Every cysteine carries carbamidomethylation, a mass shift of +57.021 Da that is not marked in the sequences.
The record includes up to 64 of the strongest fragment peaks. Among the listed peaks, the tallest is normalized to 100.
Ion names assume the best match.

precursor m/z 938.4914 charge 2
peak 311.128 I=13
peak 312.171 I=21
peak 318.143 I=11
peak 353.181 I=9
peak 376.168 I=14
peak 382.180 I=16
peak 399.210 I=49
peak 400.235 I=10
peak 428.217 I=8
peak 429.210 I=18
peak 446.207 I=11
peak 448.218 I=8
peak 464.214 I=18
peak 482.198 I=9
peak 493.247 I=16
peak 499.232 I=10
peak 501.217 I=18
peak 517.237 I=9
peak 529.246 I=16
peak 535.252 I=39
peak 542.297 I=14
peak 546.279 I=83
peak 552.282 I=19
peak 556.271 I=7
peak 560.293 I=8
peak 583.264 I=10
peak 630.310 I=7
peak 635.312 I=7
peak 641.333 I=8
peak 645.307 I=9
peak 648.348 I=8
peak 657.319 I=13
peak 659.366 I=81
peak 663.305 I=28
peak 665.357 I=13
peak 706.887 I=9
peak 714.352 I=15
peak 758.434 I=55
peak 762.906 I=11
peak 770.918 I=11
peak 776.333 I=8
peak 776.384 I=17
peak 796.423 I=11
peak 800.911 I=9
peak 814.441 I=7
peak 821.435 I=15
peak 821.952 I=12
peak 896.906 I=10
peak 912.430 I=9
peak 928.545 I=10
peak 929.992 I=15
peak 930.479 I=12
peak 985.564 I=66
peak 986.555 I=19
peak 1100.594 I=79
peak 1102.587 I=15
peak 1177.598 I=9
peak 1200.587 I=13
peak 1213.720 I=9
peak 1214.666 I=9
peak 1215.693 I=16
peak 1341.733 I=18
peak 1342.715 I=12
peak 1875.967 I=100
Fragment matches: [(399.210, "y3"), (546.279, "y4"), (659.366, "y5"), (758.434, "y6"), (928.545, "y8"), (985.564, "y9"), (1100.594, "y10"), (1341.733, "y12"), (706.887, "y13^2"), (770.918, "y14^2"), (821.435, "y15^2"), (464.214, "b4"), (535.252, "b5"), (663.305, "b6"), (776.384, "b7"), (382.180, "y3-NH3"), (529.246, "y4-NH3"), (318.143, "b3-H2O"), (446.207, "b4-H2O"), (517.237, "b5-H2O"), (645.307, "b6-H2O"), (1200.587, "b12-NH3"), (635.312, "a6"), (929.992, "parent-NH3^2"), (1875.967, "parent"), (428.217, "int. AQLD"), (429.210, "int. TQAQ"), (448.218, "int. FTQA")]
What it could be:
  SFTQAQLDGGLVLFSHR: 0.99
Mods: none
Molecular formula: C84H130N24O25
Share of listed intensity explained: 66%
Cleavages seen: 12 of 16
Source protein: Chondroitin sulfate proteoglycan 4 (CSPG4, Q6UVK1)
Residues: 1533-1549
Taxon: Homo sapiens
Order taken from the database: S1-F2, G10-L11, S15-R17

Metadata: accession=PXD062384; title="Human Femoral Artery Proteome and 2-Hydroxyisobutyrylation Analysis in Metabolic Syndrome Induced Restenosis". Sample species: Homo sapiens. The digestion used trypsin. Tandem mass spectra were obtained on timsTOF Pro. Fragment peaks have been charge-reduced to 1+ wherever their charge could be determined.